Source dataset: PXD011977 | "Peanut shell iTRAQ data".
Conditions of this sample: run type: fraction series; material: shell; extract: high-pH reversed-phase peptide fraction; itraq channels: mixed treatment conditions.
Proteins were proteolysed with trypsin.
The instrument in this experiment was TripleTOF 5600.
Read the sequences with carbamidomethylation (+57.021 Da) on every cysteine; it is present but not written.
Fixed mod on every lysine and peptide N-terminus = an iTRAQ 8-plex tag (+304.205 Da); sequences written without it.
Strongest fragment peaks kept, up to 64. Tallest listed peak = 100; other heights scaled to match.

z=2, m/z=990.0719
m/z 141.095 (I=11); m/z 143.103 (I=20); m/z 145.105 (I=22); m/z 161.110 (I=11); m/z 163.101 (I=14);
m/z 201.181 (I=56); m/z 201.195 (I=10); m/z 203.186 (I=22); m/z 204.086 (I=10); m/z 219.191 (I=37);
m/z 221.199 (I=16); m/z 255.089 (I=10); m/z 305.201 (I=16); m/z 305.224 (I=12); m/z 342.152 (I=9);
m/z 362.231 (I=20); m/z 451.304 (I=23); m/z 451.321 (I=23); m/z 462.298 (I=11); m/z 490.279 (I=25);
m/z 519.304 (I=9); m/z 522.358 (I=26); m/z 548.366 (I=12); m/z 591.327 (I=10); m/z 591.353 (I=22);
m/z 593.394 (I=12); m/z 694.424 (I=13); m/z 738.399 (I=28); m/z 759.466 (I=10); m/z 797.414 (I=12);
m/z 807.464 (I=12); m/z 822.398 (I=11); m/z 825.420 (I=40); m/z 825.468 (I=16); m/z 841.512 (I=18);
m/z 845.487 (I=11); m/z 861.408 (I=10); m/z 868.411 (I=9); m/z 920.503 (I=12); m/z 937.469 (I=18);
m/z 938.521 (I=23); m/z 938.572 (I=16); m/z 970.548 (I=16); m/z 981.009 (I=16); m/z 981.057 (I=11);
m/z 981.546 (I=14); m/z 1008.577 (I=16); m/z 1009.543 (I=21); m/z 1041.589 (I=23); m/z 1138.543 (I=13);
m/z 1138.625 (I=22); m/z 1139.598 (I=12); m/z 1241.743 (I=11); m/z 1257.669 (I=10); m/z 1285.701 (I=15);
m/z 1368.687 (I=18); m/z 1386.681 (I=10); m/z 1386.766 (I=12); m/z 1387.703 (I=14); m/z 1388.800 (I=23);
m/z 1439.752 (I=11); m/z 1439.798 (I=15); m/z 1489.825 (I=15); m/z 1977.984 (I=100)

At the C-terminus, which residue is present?
Lysine, K.

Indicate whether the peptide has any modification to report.
Modifications to report: none.

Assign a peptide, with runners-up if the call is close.
1) GQTFSLAEFTAAK (99%)

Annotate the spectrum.
362.23 [b1], 451.32 [y1], 462.30 [a2], 522.36 [y2], 593.39 [y3], 738.40 [b4], 841.51 [y5], 920.50 [b6-H2O], 938.52 [b6], 970.55 [y6], 981.06 [precursor-H2O²⁺], 981.55 [precursor-NH3²⁺], 1009.54 [b7], 1041.59 [y7], 1138.63 [b8], 1368.69 [b10-H2O], 1388.80 [y10], 1439.75 [b11-H2O], 1489.83 [y11]

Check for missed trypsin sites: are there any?
There are none.

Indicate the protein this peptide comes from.
Magnesium transporter (Ahy_A03g016453, A0A445E3B7), residues 392 to 404; it is shared, with other genes numbering 1.

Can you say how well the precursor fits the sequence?
The error is +15.5 ppm, given a calculated m/z of 990.0565.